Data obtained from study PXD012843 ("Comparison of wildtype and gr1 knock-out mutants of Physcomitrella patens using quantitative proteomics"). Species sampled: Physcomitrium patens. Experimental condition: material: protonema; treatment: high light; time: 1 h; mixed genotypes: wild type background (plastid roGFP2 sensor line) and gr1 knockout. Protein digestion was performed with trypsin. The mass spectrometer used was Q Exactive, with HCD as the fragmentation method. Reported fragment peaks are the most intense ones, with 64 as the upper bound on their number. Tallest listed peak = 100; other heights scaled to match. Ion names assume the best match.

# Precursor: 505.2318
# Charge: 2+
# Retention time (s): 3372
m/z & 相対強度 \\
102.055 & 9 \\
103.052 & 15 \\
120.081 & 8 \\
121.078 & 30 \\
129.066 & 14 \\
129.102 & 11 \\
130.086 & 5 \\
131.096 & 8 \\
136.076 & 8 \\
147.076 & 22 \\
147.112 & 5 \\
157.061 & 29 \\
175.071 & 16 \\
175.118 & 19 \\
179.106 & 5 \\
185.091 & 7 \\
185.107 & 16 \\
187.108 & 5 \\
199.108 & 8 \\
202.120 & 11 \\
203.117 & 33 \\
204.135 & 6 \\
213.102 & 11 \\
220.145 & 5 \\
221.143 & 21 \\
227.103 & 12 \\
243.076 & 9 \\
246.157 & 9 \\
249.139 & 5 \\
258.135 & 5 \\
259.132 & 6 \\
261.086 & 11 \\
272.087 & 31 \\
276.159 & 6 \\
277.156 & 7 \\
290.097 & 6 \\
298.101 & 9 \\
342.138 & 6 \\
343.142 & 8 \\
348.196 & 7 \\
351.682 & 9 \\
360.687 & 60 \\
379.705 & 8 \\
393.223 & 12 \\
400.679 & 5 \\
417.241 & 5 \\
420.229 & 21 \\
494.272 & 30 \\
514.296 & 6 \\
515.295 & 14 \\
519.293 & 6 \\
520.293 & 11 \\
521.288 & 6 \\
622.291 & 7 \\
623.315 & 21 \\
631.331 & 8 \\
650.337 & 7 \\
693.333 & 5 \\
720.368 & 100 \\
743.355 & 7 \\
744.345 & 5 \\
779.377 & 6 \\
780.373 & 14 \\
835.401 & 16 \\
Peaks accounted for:
y1 +R	175.118
y2 +A	246.157
y3 +F	393.223
y4 +T	494.272
y5 +E	623.315
y6 +P	720.368
y6(2+)	360.687
y7 +D	835.401
b2 +SS	175.071
b3 +D	290.097
y6-H2O(2+)	351.682
b2-H2O	157.061
b3-H2O	272.087
a2	147.076
int PE-CO	199.108
int PE	227.103
Imm-E	102.055
Imm-F	120.081
Putative peptide: SSDPETFAR, probability 0.99
Monoisotopic mass: 1008.4512 Da
Precursor mass error: -2.2 ppm
Share of listed intensity explained: 49%
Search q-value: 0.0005
Precursor neutral mass: 1008.449 Da
Residues whose order the peaks leave open: none